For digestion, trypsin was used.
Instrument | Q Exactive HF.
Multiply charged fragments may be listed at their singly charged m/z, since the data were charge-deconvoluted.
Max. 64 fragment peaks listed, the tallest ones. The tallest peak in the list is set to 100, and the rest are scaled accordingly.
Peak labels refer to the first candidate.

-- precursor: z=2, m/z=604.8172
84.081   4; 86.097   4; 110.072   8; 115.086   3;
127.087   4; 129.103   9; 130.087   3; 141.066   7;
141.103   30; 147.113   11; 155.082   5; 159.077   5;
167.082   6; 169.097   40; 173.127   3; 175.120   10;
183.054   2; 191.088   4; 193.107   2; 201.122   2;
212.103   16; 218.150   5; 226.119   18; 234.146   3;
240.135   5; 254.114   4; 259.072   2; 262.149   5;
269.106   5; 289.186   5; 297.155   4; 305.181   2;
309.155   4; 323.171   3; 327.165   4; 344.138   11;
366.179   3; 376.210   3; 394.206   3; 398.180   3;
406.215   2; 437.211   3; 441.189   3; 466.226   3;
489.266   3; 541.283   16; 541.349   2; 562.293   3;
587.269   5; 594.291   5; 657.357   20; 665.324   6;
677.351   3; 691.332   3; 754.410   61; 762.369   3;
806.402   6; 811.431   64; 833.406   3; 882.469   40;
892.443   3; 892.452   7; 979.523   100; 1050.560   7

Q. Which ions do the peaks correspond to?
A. 147.113 (y(1)); 218.150 (y(2)); 289.186 (y(3)); 489.266 (y(5)); 657.357 (y(7)); 754.410 (y(8)); 811.431 (y(9)); 406.215 (y(9)++); 882.469 (y(10)); 979.523 (y(11)); 1050.560 (y(12)); 159.077 (b(2)); 327.165 (b(4)); 129.103 (y(1)-H2O); 130.087 (y(1)-NH3); 201.122 (y(2)-NH3); 141.066 (b(2)-H2O); 212.103 (b(3)-H2O); 309.155 (b(4)-H2O); 437.211 (b(6)-H2O); 127.087 (internal-GP-CO); 141.103 (internal-AP-CO); 155.082 (internal-GP); 169.097 (internal-AP); 226.119 (internal-PAG); 240.135 (internal-APA); 297.155 (internal-APAG); 323.171 (internal-PAGP); 84.081 (imm K-NH3)

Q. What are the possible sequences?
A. ASAPAGPPAAEAAK, high

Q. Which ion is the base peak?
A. At m/z 979.523: y(11), corresponding to the last 11 residues (PAGPPAAEAAK), charge 1+.

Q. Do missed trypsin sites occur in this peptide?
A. No missed cleavages.

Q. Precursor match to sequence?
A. m/z calculated: 604.8171. Resulting error: +0.1 ppm.

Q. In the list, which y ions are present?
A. y1, y2, y3, y5, y7, y8, y9, y10, y11 and y12.